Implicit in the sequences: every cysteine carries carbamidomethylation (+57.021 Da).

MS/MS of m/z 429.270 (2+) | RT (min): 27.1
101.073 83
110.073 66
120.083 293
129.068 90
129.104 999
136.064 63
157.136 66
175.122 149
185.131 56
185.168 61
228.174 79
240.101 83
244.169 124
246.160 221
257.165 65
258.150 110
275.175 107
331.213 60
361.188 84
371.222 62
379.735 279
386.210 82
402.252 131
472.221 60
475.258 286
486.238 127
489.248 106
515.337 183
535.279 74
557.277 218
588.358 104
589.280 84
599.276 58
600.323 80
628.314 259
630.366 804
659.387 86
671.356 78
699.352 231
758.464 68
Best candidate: VKDLAGVR
Match probability: 99%
Next best: none in contention
Mods: none | Monoisotopic mass: 856.5131 Da | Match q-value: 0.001 | Organism: Brochothrix thermosphacta | Measured neutral mass: 856.525 Da
Annotation:
ion	m/z
y1	175.12
y3	331.21
y4	402.25
y5	515.34
y6	630.37
y7	758.46
y7++	379.74
b2	228.17
y2-NH3	257.17
y7-NH3++	371.22

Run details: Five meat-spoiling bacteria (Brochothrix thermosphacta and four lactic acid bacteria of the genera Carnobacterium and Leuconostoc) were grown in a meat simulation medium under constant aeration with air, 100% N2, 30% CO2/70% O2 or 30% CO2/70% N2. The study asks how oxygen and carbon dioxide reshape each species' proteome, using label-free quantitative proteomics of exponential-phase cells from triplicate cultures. Sample conditions: material: bacterial cells; medium: meat simulation medium; time: exponential growth phase. The peptides come from proteins digested with trypsin. The fragmentation method was HCD, and the measurements were made on Q Exactive HF-X.